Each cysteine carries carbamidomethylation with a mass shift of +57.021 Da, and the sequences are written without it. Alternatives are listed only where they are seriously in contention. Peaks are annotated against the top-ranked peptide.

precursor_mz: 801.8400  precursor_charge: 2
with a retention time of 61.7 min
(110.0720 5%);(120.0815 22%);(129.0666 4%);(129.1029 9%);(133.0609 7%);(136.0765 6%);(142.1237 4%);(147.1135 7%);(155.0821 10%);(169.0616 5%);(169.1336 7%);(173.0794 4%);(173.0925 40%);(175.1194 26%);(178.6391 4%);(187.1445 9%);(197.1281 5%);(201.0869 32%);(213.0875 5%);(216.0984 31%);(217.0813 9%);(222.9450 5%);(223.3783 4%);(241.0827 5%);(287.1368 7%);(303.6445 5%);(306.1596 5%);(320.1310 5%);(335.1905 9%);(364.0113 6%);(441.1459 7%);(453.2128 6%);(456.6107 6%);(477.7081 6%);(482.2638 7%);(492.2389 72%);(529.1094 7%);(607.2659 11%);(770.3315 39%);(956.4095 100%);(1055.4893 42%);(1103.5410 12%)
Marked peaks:
175.1194: y1
306.1596: y2
492.2389: y3
607.2659: y4
770.3315: y5
956.4095: y6
201.0869: b2
173.0925: a2
217.0813: internal TN(+0.98)
136.0765: Y immonium
Sequence: AETN(+0.98)MVWYDWMR
Probability: 99%
PTMs: deamidation on N4 | Calculated mass: 1601.6643 Da | Mass error: +0.7 ppm | Share of listed intensity explained: 55% | Bonds covered: 7 of 11 | Protein: Xaa-Pro aminopeptidase 3 (XPNPEP3, Q9NQH7) | Protein positions: 197-208 | Precursor neutral mass: 1601.665 Da

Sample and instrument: The sample was taken from Homo sapiens. Protease for the digest: trypsin. Precursors were fragmented using HCD.